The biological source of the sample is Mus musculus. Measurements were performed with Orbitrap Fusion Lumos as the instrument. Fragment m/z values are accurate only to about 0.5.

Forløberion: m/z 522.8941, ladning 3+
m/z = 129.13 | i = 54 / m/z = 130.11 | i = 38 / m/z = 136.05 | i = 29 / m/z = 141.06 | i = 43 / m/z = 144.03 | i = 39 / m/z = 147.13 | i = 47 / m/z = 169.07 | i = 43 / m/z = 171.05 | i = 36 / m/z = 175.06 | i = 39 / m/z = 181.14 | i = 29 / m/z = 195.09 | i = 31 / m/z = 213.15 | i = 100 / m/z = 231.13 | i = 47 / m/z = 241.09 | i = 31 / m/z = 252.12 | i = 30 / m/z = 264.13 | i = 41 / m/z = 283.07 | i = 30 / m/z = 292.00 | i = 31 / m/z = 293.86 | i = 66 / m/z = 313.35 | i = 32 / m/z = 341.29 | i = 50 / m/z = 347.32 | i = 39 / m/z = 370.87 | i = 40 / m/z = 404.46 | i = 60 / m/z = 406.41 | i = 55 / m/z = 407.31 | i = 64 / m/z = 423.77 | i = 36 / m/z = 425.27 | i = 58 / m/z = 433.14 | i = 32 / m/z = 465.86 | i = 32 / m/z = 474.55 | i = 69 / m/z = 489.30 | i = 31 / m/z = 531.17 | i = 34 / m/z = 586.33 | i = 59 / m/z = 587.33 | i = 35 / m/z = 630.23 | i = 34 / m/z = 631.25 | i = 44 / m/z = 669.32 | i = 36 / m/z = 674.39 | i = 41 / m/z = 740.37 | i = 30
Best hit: not identified